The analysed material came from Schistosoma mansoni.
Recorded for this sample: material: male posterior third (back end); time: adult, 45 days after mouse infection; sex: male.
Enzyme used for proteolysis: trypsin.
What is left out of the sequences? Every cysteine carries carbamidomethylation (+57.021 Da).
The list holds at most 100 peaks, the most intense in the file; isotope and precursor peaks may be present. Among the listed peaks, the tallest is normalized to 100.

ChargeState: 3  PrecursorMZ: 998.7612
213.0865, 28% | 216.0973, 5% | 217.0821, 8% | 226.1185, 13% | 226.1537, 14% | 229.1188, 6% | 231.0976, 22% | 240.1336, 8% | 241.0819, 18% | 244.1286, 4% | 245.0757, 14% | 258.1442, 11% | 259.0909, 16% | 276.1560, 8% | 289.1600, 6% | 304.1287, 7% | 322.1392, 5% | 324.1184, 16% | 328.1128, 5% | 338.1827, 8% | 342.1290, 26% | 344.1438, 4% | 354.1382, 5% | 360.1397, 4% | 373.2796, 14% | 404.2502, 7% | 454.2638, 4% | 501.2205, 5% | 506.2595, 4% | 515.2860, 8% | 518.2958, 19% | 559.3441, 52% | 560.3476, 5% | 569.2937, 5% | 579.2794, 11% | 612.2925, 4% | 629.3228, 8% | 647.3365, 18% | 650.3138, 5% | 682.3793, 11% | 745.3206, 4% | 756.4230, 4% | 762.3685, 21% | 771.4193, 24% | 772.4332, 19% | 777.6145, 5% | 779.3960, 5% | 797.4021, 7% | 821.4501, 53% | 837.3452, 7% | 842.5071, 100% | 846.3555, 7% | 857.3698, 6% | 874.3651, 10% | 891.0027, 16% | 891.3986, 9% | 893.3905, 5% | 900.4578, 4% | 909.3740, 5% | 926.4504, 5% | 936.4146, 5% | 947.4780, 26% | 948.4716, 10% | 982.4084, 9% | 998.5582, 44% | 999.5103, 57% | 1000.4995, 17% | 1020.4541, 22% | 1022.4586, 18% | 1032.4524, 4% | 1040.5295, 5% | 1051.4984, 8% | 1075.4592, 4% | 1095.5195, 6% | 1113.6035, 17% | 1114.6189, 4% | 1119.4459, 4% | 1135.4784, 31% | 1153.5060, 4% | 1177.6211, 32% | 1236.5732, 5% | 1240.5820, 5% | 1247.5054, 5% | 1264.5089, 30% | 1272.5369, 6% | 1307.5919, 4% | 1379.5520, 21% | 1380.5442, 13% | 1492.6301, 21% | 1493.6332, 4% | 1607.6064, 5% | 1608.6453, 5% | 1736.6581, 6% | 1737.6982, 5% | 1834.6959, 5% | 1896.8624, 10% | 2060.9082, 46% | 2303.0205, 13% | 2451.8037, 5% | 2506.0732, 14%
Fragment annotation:
276.16 y2 +EK
404.25 y3 +K
518.30 y4 +N
647.34 y5 +E
762.37 y6 +D
891.40 y7 +E
1020.45 y8 +E
1135.48 y9 +D
1264.51 y10 +E
1379.55 y11 +D
1492.63 y12 +L
2060.91 y17
2506.07 y21
231.10 b2 +ET
360.14 b3 +E
258.14 y2-H2O
629.32 y5-H2O
874.37 y7-NH3
1247.51 y10-NH3
909.37 y15-H2O(2+)
1022.46 y17-NH3(2+)
213.09 b2-H2O
342.13 b3-H2O
1240.58 b11-H2O
857.37 b15-NH3(2+)
344.14 internal VED
454.26 internal PKVE
569.29 internal PKVED
682.38 internal PKVEDL
1380.54 y11 13C
1493.63 y12 13C
Candidates:
#1 ETEESDDKPKVEDLDEDEEDENKEK, 99%
Formula: C120H188N30O59; Error: -0.5 ppm; Matched intensity: 35%; Bonds covered: 15 of 24; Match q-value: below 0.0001; Protein match: Putative heat shock protein (A0A3Q0KHG3); Position in protein: 236-260; Protein's organism: Schistosoma mansoni; Order taken from the database: E1-T2, S5-K8, P9-D13, E24-K25